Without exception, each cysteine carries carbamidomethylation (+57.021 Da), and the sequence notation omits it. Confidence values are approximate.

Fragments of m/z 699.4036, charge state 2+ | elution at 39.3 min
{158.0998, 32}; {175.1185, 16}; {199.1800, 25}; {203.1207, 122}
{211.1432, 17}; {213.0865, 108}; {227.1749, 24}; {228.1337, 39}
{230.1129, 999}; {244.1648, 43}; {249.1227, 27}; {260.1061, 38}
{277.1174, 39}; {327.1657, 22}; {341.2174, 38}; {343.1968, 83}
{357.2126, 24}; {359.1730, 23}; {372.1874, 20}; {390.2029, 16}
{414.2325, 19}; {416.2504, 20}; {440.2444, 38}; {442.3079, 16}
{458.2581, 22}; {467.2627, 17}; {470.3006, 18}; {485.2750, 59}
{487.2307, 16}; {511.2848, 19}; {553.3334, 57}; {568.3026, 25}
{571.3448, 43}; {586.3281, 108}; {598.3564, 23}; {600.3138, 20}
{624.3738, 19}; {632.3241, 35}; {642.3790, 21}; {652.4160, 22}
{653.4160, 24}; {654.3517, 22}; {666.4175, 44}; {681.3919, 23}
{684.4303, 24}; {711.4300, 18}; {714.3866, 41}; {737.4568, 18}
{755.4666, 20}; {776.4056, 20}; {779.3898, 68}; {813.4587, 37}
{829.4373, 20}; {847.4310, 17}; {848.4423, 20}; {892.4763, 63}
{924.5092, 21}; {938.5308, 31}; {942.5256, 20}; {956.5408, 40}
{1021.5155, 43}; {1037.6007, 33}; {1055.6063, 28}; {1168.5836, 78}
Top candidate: LLSGVTIASGGVLPN
Posterior probability: 99%
Calculated monoisotopic mass: 1396.7926 Da
Explained intensity: 53%
Bonds covered: 8 of 14
Cleavage: one end was not made by the enzyme
Marked peaks:
mz,ion
230.1129,y2
343.1968,y3
714.3866,y8
227.1749,b2
470.3006,b5
571.3448,b6
684.4303,b7
755.4666,b8
956.5408,b11
1055.6063,b12
213.0865,y2-NH3
553.3334,b6-H2O
666.4175,b7-H2O
737.4568,b8-H2O
938.5308,b11-H2O
1037.6007,b12-H2O
199.1800,a2
211.1432,internal LP
357.2126,internal LSGV

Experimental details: Sample species: Nicotiana benthamiana. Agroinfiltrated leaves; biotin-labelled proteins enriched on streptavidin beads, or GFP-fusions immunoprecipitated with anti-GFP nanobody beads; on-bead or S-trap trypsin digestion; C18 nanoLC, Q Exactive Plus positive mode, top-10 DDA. Sample conditions: material: leaf; treatment: AZD-8055 (TOR inhibitor); dose: 10 µM. Peptides were generated by digestion with trypsin. Precursors were fragmented using HCD.